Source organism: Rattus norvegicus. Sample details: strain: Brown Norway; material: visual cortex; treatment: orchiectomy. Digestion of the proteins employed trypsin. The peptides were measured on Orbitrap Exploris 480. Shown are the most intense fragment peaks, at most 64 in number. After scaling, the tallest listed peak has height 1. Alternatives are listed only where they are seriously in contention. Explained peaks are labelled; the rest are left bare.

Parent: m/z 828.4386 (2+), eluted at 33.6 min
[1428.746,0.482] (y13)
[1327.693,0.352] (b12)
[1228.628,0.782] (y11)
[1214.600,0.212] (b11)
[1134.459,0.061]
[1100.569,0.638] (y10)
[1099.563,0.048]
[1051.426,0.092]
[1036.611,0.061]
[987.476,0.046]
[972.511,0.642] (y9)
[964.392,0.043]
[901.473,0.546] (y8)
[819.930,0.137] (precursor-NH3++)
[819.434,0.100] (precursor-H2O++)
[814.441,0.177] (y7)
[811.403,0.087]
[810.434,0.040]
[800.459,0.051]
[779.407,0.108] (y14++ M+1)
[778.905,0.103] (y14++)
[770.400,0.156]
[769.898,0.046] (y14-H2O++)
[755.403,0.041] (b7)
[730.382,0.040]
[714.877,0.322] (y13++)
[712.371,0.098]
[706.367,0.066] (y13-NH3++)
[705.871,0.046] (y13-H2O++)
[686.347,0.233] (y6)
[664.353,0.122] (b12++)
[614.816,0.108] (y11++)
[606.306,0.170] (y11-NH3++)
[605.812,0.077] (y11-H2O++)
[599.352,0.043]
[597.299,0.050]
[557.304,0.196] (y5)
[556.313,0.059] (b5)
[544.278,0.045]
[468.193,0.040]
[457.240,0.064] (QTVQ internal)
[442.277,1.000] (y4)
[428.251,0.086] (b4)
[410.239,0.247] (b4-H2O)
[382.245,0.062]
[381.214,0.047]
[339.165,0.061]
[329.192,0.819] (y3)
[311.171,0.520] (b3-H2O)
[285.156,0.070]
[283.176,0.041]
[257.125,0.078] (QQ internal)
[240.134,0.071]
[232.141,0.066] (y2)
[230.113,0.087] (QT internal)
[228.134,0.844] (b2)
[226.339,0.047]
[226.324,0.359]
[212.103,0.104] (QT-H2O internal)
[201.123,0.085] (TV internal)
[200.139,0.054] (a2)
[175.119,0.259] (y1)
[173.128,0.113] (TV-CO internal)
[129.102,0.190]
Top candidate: VQTVQQASKEDIPGR (high)
PTMs: none | Chemical formula: C69H118N22O25 | Monoisotopic mass: 1654.8638 Da | Bonds covered: 13 of 14 | Source protein: Latexin (Lxn, Q64361)